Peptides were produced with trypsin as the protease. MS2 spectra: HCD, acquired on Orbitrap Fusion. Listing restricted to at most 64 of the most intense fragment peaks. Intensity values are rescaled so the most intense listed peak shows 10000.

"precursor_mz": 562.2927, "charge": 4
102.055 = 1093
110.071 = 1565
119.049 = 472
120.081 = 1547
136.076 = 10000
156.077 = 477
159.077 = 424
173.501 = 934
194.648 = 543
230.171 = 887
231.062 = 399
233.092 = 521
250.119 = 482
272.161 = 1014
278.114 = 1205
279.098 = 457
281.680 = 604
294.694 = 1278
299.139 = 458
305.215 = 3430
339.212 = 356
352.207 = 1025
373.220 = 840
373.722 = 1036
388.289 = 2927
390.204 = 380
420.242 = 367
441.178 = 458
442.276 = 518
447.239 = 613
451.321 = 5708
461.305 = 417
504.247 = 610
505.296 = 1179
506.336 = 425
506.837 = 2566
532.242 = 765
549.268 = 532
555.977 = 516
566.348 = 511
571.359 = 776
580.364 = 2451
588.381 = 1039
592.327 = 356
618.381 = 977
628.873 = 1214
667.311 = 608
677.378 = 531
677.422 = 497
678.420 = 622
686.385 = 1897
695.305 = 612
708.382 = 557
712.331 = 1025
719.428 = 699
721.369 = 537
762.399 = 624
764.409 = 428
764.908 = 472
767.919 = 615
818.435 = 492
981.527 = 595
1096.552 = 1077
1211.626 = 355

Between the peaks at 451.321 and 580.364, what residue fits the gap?
Measured gap 129.043 versus residue mass 129.043: a match to glutamate (E).

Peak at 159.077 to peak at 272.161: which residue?
The gap equals 113.084 and corresponds to leucine or isoleucine (L/I), which has a residue mass of 113.084.

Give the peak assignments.
451.32 → y1
580.36 → y2
506.84 → y3(2+)
571.36 → y4(2+)
628.87 → y5(2+)
686.39 → y6(2+)
767.92 → y7(2+)
159.08 → b2
272.16 → b3
549.27 → b5
712.33 → b6
281.68 → y2-18(2+)
677.38 → y6-18(2+)
532.24 → b5-17
695.31 → b6-17
231.06 → internal DD
250.12 → internal YN-28
278.11 → internal YN
279.10 → internal YD
441.18 → internal YNY
102.06 → imm E
136.08 → imm Y
305.22 → cleaved tag

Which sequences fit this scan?
TGLYNYYDDEK[TMTpro]EK[TMTpro]
P(correct): 99%

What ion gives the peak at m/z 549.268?
Assignment for m/z 549.268: b5, i.e. the first 5 residues (TGLYN), charge 1+.

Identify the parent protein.
Serpin H1 (Serpinh1, P19324), residues 239 to 251.